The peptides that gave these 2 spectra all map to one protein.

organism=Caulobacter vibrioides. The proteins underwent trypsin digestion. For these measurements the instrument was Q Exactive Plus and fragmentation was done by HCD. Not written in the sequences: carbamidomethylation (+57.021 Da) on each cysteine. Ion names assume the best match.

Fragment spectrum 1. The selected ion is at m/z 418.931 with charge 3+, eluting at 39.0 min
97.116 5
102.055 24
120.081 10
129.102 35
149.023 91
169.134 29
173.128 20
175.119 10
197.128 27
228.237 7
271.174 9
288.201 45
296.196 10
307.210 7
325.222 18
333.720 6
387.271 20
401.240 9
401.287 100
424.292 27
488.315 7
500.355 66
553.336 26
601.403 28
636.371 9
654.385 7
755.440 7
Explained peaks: 288.20 y2 +RI, 401.29 y3 +L, 500.36 y4 +V, 601.40 y5 +T, 325.22 b3 +KPV, 424.29 b4 +V, 553.34 b5 +E, 654.39 b6 +T, 755.44 b7 +T, 271.17 y2-NH3, 307.21 b3-H2O, 636.37 b6-H2O, 169.13 PV-CO internal, 197.13 PV internal, 296.20 PVV internal, 102.06 Imm-E
Best hit: KPVVETTVLRI (prob. 0.99)

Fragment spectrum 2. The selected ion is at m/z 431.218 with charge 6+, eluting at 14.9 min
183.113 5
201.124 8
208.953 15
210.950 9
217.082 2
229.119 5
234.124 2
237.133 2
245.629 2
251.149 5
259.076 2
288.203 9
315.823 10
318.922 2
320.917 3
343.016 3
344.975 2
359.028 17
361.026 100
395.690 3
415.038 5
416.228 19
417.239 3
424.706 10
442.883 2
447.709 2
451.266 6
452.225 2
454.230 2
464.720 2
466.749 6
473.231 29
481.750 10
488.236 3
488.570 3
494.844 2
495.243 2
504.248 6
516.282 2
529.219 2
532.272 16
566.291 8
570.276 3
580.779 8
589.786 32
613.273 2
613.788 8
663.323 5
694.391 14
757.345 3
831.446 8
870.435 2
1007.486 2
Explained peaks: 288.20 y2 +LR, 532.27 y4 +DE, 424.71 y6^2 +CR, 473.23 y7^2 +P, 315.82 y7^3, 570.28 y9^2 +GH, 613.79 y10^2 +S, 663.32 y11^2 +V, 488.24 y12^3 +H, 251.15 b2 +LH, 1007.49 b9, 504.25 b9^2, 464.72 y7-NH3^2, 495.24 b9-H2O^2, 529.22 PCRD internal, 488.57 y12^3 M+1
Best hit: LHTERDTPGIHVSGHPCRDELR (prob. 0.99)

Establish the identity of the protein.
Metal-dependent hydrolase (CCNA_02012, A0A0H3C8R5).

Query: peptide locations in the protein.
LHTERDTPGIHVSGHPCRDELR (359-380), KPVVETTVLRI (549-559).

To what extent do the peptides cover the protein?
The peptides include 33 of the 559 residues of the protein (6%).